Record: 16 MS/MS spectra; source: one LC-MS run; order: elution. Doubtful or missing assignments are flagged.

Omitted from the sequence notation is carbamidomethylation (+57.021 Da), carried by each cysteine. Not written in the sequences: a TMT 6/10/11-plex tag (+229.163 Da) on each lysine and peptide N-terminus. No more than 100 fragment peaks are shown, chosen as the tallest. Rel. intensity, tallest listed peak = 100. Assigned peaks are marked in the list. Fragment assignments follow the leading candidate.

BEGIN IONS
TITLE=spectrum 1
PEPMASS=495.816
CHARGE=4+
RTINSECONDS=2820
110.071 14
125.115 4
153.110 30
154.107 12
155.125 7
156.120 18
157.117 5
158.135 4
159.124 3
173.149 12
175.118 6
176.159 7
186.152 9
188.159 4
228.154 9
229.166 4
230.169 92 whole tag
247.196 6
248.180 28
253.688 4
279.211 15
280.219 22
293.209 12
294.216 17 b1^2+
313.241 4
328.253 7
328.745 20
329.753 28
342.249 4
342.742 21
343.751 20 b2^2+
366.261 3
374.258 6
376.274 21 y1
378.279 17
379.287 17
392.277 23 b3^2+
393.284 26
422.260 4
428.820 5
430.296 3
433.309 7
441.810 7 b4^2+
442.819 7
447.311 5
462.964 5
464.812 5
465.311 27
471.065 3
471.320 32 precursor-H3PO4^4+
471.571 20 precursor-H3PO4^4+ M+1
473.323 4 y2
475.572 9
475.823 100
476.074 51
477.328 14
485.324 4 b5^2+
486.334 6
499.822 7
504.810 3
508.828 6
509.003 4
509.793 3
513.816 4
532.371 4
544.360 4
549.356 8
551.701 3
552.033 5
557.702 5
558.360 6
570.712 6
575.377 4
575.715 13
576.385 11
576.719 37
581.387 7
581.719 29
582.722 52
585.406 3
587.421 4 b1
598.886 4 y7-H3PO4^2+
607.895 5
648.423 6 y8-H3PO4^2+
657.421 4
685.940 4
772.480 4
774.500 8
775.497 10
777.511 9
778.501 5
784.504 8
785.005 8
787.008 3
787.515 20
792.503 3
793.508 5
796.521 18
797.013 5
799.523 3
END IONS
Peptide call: KVPVSKT[+79.9663]PK
Certainty: 0.65
Alternative assignments: KVPVS[+79.9663]KTPK (confidence 0.25)

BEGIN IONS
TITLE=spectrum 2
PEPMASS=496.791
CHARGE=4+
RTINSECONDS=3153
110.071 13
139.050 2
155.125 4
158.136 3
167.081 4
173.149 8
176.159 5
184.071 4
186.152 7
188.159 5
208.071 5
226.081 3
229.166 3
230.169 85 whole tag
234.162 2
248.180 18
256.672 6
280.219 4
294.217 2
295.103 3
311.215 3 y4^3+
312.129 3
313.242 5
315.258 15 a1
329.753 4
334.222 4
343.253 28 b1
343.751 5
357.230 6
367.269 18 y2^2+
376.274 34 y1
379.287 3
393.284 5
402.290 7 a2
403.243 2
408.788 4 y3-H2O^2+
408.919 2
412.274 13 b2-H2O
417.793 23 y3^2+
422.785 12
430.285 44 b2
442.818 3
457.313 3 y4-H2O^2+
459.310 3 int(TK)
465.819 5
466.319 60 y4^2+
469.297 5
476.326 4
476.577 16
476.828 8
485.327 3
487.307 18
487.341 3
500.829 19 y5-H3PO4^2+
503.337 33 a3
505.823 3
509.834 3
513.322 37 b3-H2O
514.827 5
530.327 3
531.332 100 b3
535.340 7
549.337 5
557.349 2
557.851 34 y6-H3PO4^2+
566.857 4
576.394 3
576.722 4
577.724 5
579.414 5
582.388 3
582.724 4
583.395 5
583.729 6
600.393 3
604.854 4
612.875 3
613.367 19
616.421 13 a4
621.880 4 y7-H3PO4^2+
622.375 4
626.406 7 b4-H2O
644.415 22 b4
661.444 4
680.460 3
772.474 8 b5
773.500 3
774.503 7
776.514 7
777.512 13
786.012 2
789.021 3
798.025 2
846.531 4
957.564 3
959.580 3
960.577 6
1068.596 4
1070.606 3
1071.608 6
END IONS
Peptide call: LSTIQNS[+79.9663]PTKK
Certainty: 0.95

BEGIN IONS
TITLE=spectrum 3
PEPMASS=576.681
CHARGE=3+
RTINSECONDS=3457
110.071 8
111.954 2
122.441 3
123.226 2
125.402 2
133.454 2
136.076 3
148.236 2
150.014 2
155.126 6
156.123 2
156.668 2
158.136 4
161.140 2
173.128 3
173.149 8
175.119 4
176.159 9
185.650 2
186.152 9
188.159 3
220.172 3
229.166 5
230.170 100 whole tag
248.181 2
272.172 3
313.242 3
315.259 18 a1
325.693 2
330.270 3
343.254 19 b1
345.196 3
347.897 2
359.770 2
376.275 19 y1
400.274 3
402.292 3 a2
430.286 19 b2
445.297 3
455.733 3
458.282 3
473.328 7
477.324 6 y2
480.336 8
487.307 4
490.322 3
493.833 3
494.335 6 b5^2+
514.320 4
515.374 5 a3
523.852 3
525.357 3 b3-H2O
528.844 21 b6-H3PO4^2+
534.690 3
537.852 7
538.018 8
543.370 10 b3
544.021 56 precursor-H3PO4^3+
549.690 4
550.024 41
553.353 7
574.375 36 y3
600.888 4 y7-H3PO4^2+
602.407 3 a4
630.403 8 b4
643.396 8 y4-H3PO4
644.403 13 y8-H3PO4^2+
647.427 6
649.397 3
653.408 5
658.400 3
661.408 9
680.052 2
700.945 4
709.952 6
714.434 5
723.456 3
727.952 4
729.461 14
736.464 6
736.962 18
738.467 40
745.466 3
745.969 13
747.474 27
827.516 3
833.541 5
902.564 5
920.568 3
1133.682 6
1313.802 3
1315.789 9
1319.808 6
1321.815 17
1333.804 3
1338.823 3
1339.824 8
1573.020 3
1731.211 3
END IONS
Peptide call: ISLSKS[+79.9663]PTK
Certainty: 0.95

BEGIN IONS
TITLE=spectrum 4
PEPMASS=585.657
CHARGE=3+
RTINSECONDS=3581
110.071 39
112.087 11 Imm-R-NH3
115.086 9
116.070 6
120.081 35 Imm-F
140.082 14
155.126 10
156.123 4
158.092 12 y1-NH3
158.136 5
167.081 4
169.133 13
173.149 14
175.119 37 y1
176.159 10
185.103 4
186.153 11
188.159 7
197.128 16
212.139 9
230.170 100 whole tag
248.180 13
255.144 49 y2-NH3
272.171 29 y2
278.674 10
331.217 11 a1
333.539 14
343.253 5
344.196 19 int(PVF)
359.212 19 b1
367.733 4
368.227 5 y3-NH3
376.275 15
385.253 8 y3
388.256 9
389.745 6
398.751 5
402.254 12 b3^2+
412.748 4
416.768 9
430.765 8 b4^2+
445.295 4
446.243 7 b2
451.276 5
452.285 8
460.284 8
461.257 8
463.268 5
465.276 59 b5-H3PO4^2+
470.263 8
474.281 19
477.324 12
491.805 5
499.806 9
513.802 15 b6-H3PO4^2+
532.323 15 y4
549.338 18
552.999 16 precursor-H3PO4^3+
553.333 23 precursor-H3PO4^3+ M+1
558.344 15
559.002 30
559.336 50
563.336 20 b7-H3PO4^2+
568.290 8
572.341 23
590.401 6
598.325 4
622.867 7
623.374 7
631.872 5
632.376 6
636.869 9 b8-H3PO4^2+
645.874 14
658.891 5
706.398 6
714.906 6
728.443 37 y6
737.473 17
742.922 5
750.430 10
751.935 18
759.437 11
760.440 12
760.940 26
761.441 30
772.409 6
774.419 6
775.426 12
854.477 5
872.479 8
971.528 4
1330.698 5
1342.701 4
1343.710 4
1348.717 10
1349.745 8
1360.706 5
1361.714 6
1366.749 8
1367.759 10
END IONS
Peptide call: ESKGS[+79.9663]PVFLPR
Certainty: 0.99

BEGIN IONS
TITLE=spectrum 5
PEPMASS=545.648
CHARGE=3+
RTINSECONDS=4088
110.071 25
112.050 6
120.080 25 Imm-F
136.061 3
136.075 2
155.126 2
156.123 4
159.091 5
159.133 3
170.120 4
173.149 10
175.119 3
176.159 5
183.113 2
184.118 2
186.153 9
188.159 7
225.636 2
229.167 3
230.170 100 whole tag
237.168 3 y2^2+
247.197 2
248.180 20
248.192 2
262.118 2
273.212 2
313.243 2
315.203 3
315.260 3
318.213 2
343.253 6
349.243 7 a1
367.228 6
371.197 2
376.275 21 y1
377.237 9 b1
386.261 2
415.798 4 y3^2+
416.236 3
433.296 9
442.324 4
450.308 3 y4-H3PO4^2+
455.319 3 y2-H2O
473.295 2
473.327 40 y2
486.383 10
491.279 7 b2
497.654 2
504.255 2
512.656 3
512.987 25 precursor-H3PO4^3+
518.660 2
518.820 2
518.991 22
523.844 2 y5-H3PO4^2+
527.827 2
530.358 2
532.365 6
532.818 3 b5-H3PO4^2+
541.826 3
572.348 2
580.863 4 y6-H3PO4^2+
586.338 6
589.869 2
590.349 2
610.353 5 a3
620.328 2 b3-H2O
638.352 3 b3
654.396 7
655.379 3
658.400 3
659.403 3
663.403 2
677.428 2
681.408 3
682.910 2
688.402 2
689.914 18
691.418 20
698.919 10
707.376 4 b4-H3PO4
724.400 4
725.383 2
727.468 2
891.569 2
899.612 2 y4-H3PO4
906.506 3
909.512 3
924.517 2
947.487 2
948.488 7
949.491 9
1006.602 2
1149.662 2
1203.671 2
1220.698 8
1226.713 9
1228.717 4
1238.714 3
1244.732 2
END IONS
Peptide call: FNFS[+79.9663]KPK
Certainty: 0.99

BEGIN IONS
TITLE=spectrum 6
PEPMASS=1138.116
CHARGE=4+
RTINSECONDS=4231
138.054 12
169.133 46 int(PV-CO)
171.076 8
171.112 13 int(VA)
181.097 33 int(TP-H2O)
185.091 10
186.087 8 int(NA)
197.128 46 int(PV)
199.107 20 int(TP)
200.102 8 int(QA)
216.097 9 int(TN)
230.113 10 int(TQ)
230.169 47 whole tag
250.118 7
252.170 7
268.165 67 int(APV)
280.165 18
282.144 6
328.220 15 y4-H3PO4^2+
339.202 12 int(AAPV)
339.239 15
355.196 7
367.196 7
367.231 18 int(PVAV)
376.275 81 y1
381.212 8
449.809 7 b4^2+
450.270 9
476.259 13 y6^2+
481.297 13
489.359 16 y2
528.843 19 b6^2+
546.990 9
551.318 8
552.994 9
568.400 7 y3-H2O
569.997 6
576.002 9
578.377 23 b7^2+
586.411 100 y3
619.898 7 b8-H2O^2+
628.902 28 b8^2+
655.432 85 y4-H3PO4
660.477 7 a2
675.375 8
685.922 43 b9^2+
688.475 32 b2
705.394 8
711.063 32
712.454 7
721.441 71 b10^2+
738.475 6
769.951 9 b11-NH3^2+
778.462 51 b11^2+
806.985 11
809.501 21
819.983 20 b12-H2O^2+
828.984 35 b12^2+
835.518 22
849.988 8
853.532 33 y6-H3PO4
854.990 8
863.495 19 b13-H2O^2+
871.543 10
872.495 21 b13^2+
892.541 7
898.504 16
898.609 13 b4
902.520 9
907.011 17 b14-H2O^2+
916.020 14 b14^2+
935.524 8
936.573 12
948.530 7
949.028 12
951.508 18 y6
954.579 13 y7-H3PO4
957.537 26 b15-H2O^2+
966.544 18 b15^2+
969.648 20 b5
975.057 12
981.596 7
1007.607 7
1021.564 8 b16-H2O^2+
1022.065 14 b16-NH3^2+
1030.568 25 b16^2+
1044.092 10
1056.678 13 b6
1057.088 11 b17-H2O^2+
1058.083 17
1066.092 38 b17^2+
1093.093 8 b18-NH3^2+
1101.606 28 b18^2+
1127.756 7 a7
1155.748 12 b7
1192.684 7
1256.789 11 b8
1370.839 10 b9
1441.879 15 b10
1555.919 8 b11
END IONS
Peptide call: TKPLASVTNANTSSTQAAPVAVTTPTVSSGQATPTS[+79.9663]PIK
Certainty: 0.99

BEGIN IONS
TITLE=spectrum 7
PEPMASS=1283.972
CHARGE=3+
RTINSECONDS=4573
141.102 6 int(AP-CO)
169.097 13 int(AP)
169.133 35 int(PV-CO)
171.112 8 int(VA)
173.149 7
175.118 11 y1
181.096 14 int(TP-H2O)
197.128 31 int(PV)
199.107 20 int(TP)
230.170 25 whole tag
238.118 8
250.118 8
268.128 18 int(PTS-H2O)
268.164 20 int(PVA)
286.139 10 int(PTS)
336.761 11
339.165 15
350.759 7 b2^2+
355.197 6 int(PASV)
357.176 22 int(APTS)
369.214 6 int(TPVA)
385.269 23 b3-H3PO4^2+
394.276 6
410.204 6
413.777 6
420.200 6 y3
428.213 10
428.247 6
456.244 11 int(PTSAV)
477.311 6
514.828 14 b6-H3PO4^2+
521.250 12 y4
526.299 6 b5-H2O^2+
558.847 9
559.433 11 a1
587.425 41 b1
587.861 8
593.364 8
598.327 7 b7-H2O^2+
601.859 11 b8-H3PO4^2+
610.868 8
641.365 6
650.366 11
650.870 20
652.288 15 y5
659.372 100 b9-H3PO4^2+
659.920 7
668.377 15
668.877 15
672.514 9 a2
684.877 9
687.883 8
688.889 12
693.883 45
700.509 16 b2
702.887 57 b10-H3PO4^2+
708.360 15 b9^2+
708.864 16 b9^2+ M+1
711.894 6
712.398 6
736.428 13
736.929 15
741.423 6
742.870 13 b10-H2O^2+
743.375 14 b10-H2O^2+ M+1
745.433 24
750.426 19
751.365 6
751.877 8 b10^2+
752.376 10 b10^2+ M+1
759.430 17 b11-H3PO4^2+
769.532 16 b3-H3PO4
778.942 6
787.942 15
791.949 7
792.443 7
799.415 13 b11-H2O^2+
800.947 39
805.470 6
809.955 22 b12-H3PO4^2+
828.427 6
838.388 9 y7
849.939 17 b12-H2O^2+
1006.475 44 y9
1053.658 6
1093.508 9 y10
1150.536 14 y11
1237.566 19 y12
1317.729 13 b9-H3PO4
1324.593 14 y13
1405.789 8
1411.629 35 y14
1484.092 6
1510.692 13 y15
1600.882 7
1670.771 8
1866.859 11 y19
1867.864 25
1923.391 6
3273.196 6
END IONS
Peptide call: KLS[+79.9663]TTGSSDSITPVAPTSAVSSSGSPASVMTNMR
Certainty: 0.70
Alternative assignments: KLSTT[+79.9663]GSSDSITPVAPTSAVSSSGSPASVMTNMR (confidence 0.15); KLST[+79.9663]TGSSDSITPVAPTSAVSSSGSPASVMTNMR (confidence 0.10)

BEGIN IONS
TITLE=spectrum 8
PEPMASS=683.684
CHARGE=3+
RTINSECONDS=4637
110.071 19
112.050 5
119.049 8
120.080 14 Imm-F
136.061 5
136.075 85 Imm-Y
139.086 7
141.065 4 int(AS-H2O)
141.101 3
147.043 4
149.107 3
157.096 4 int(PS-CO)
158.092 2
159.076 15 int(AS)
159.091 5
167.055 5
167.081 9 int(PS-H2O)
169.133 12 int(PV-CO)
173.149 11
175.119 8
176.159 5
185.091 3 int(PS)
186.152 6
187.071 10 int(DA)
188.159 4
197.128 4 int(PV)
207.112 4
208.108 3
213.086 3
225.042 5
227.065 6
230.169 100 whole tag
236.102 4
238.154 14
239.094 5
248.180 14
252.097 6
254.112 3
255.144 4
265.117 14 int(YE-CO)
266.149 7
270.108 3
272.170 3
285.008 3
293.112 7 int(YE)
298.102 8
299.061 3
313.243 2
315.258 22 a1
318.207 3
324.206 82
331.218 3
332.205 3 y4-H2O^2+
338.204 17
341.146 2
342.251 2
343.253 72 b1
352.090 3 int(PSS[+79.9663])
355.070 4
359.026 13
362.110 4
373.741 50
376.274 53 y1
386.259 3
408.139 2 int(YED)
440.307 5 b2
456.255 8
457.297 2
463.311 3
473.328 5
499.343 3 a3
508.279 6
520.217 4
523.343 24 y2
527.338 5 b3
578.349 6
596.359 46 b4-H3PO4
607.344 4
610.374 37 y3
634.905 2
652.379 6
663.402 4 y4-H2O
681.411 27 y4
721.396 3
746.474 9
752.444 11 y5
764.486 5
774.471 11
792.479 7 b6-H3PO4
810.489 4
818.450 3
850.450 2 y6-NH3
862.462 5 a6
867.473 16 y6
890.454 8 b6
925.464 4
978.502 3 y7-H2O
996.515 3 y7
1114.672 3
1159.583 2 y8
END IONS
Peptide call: LPSS[+79.9663]PVYEDAASFK
Certainty: 0.98

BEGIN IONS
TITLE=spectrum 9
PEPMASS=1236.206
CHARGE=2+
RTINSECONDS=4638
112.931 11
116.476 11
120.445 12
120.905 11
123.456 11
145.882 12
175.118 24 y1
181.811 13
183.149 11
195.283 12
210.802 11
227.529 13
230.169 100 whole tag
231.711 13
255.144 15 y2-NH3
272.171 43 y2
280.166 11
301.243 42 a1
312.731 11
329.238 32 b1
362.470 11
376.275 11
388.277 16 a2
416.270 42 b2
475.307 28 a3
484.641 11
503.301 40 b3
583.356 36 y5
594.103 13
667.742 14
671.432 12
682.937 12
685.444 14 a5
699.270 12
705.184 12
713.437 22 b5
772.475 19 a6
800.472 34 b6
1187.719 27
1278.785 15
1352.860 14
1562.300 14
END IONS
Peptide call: VSSPLSPLSPGIKS[+79.9663]PTIPR
Certainty: 0.75
Alternative assignments: VSSPLSPLS[+79.9663]PGIKSPTIPR (confidence 0.15)

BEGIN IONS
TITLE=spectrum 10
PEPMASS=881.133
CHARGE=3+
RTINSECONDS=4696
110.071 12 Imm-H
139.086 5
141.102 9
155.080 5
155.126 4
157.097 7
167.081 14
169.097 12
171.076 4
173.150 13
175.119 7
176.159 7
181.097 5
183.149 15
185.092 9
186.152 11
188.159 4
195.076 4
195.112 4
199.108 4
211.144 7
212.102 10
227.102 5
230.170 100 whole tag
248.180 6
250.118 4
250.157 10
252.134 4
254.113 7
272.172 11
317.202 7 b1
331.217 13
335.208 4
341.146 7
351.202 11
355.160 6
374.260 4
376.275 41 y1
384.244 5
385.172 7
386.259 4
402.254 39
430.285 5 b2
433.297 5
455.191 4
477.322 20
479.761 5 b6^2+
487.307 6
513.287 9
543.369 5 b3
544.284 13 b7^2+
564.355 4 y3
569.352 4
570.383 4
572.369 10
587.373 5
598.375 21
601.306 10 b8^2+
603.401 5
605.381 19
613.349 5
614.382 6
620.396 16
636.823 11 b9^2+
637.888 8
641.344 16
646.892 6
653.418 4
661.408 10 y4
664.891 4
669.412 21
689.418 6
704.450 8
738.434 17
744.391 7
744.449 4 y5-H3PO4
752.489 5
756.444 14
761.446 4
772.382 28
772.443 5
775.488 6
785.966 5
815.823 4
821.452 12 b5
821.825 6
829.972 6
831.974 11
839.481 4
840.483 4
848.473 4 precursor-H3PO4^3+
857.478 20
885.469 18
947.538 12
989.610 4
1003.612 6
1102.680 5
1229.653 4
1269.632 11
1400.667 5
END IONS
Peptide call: SLLYDHENASTLILT[+79.9663]PTSK
Certainty: 0.80
Likely also present: PGEQMIPTADMPKS[+79.9663]PFK, 3+, precursor 881.13. Ions: b2 384.24, b3 513.29, y3 620.40, b4 641.34, b5 772.38, b6 885.47, b10 1269.63, b11 1400.67

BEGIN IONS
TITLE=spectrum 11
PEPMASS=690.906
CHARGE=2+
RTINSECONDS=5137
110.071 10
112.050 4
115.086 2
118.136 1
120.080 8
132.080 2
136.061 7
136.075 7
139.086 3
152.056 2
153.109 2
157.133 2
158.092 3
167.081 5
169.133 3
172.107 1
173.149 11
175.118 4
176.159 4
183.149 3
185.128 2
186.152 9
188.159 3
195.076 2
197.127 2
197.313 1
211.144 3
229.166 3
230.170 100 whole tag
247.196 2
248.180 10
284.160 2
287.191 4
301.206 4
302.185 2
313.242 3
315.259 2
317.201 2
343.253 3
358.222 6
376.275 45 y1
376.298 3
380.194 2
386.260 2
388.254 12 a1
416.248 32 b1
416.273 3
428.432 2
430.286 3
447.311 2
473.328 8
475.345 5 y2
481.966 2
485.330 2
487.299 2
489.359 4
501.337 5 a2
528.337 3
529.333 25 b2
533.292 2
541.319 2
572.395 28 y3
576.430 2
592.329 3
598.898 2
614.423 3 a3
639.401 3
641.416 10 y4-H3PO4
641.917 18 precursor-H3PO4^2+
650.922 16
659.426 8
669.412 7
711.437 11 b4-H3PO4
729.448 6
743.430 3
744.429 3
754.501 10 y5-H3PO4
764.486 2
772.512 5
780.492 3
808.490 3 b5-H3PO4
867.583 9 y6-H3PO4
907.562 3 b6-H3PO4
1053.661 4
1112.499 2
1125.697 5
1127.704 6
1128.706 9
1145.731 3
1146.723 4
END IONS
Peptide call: WLIS[+79.9663]PVK
Certainty: 0.99

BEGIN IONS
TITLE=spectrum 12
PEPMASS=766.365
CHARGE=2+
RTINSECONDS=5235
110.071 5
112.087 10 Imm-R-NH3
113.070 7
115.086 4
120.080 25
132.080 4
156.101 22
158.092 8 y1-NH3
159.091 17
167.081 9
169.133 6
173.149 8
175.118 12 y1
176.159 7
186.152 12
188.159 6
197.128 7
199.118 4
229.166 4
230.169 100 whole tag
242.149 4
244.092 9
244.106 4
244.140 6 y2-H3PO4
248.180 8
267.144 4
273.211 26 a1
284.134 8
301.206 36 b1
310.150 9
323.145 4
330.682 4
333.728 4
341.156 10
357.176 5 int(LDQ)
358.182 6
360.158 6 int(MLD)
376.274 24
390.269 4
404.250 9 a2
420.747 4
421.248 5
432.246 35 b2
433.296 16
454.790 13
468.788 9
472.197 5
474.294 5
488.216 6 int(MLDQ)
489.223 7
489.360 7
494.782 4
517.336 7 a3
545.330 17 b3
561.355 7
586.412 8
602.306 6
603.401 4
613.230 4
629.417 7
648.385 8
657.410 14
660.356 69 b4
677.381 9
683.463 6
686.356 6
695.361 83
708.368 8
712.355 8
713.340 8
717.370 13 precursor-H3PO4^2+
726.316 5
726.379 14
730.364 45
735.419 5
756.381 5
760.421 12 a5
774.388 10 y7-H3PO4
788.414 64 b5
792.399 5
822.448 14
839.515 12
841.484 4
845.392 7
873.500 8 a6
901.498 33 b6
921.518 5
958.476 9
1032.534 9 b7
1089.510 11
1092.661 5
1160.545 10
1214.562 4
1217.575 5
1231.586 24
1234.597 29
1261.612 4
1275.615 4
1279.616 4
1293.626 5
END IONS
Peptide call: AMLDQLMGTS[+79.9663]R
Certainty: 0.85
Alternative assignments: AMLDQLMGT[+79.9663]SR (confidence 0.15)

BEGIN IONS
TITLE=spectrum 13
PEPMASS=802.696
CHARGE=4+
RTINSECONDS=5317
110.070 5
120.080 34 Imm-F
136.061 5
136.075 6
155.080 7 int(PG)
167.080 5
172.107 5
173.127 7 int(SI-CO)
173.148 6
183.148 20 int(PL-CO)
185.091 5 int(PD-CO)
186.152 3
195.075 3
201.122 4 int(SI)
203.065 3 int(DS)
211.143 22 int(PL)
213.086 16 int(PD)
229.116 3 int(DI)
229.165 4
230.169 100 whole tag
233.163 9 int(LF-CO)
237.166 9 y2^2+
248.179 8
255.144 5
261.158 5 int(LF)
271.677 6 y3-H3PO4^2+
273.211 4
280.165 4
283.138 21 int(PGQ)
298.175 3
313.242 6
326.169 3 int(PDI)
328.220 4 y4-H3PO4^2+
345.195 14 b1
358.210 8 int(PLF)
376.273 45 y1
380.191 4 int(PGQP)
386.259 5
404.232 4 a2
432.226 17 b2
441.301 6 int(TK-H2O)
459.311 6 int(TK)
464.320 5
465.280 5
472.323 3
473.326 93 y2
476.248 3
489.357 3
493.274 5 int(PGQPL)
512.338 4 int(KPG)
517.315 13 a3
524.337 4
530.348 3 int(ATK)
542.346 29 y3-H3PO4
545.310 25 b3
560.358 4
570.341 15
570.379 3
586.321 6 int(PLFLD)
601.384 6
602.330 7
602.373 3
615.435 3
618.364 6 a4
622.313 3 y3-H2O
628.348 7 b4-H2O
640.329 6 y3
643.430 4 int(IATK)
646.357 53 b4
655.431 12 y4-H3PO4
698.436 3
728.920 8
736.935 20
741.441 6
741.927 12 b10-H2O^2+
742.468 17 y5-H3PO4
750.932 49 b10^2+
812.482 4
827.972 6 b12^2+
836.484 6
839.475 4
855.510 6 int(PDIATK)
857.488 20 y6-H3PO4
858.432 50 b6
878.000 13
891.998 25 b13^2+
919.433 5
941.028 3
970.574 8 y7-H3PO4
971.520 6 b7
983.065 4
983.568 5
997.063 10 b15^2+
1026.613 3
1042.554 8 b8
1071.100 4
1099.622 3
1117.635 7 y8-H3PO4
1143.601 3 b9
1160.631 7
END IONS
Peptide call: DSITPDIATKPGQPLFLDSIS[+79.9663]PK
Certainty: 0.99

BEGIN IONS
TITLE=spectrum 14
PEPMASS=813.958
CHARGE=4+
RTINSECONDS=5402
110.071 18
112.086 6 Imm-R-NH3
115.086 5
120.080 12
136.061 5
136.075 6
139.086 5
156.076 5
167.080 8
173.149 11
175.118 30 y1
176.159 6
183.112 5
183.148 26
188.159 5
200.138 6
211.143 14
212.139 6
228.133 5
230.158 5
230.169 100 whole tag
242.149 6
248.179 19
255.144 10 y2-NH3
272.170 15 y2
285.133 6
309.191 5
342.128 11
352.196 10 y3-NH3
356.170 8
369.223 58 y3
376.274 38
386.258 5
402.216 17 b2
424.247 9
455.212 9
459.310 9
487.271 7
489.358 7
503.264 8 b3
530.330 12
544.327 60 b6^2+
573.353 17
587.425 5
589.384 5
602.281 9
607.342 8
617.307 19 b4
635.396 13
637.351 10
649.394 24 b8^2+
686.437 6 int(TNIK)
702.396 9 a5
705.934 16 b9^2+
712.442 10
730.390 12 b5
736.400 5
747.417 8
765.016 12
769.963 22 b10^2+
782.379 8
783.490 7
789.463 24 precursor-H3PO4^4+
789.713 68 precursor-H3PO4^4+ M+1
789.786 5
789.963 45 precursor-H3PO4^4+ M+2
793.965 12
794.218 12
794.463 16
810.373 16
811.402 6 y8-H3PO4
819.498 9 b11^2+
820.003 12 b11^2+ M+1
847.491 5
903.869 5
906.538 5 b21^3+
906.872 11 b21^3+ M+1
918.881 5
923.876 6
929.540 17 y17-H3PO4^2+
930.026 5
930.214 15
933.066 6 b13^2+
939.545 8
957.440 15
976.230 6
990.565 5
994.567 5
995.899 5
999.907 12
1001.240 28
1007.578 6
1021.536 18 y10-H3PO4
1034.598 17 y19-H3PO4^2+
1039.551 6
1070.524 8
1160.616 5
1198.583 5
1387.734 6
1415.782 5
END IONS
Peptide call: GDTNIKPILQVINIRPITTGNS[+79.9663]PPR
Certainty: 0.65
Alternative assignments: GDTNIKPILQVINIRPITT[+79.9663]GNSPPR (confidence 0.15); GDTNIKPILQVINIRPIT[+79.9663]TGNSPPR (confidence 0.15)

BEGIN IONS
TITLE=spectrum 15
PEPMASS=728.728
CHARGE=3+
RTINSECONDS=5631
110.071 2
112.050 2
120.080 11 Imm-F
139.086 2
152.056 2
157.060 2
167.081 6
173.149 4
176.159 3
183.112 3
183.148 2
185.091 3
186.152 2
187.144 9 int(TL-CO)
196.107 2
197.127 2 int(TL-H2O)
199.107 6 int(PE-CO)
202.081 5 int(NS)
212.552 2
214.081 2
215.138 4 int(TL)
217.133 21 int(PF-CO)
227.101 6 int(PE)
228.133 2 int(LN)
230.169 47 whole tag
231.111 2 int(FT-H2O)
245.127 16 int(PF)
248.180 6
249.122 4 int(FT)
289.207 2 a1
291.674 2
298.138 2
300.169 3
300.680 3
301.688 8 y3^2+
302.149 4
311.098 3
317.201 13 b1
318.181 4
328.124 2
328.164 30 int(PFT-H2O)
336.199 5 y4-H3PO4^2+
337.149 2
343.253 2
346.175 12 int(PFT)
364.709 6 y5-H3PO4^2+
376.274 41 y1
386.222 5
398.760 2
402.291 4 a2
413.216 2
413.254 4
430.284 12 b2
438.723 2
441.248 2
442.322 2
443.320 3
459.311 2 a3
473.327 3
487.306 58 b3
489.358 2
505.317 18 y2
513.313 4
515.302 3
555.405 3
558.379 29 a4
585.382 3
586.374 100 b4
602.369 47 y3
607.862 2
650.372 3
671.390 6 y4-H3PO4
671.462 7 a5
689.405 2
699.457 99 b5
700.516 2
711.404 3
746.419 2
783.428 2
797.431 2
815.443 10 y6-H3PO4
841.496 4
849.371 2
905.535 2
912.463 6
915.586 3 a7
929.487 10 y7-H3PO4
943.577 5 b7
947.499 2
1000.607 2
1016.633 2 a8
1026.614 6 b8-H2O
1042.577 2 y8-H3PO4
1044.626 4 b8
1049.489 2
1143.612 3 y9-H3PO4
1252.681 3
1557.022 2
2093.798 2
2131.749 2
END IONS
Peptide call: SLGVLPFTLNSGS[+79.9663]PEK
Certainty: 0.55
Alternative assignments: SLGVLPFTLNS[+79.9663]GSPEK (confidence 0.45)

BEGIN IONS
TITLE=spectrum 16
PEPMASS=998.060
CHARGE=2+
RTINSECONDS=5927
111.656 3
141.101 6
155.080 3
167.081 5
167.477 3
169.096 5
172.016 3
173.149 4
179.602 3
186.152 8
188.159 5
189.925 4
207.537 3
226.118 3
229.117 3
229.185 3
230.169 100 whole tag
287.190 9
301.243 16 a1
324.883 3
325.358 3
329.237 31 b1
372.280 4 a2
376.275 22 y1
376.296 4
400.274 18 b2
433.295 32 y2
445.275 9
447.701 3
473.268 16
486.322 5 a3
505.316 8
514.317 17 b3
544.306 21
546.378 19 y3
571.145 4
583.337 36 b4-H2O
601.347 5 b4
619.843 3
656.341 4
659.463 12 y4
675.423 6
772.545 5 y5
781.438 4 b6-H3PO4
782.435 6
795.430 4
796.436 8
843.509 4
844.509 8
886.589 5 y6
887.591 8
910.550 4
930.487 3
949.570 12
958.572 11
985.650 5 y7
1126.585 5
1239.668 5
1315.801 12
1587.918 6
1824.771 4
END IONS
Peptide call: VANSPT[+79.9663]MVNLLLGK
Certainty: 0.65
Alternative assignments: VANS[+79.9663]PTMVNLLLGK (confidence 0.30)

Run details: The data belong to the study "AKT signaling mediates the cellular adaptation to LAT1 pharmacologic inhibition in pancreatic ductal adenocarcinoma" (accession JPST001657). The sample originates from Homo sapiens. The study asks how pancreatic cancer cells adapt to pharmacologic inhibition of the amino acid transporter LAT1. MIA PaCa-2 cells were treated with the LAT1 inhibitor JPH203, and a second experiment combined it with the AKT inhibitor MK-2206. Each experiment is one TMT-multiplexed set: the phosphoproteomics set was enriched by IMAC and run as several fractions, and the combination set was run as two runs. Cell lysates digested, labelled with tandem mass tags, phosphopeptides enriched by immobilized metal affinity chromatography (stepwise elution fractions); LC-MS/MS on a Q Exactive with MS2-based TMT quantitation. The peptides result from digestion with trypsin. MS used: Q Exactive.